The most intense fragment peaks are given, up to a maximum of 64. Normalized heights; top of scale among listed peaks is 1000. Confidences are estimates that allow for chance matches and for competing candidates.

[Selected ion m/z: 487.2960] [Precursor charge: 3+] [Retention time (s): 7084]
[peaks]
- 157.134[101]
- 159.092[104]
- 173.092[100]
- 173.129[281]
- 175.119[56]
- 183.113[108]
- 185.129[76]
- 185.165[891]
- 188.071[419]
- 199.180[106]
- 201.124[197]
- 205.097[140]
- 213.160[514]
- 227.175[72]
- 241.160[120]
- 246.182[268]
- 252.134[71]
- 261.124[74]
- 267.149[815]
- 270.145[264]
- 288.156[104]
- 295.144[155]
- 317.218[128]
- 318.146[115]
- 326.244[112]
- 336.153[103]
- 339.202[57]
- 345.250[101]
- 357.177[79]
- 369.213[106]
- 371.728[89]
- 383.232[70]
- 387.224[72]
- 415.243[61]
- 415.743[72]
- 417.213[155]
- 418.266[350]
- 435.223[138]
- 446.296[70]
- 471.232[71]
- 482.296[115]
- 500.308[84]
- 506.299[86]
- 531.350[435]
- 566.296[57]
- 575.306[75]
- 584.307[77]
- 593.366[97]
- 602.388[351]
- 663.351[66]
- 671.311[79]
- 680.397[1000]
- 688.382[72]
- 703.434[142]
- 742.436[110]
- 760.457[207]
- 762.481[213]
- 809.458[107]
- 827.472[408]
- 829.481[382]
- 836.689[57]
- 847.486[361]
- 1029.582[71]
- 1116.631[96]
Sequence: VLLSSISGTAITAVK (secure)
PTMs: none; Molecular formula: C65H118N16O21; Monoisotopic mass: 1458.8657 Da; Precursor error: +0.3 ppm; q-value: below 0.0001; From protein: DNA-directed RNA polymerase subunit alpha (rpoA, O66483); Residues: 43-57; Species: Aquifex aeolicus; Precursor neutral mass: 1458.866 Da; Residues whose order the peaks leave open: V1-L2, V14-K15
Labelled peaks:
  246.182 y2
  317.218 y3
  418.266 y4
  531.350 y5
  602.388 y6
  703.434 y7
  760.457 y8
  847.486 y9
  213.160 b2
  326.244 b3
  500.308 b5
  201.124 y4-NH3++
  371.728 y8-H2O++
  829.481 y9-H2O
  415.243 y9-H2O++
  1116.631 y12-H2O
  482.296 b5-H2O
  185.165 a2
  157.134 int AI-CO
  173.092 int TA
  185.129 int AI
  199.180 int LL-CO
  227.175 int LL
  270.145 int LSS-H2O
  288.156 int LSS
  387.224 int TAIT
Likely also present: FFSFTVVK (2+, m/z 487.77): b2 295.144, y3 345.250, y4 446.296, y5 593.366, y6 680.397

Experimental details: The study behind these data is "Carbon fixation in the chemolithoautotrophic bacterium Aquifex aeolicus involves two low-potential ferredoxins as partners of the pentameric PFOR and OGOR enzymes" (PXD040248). The specimen is from Aquifex aeolicus. The sample: strain: VF5; material: cells; medium: SME mineral medium with thiosulfate under H2/CO2; time: late exponential phase; extract: total protein extract (5% SDS), S-Trap digestion. Enzyme: trypsin. Spectra were acquired by HCD fragmentation; the instrument was Q Exactive.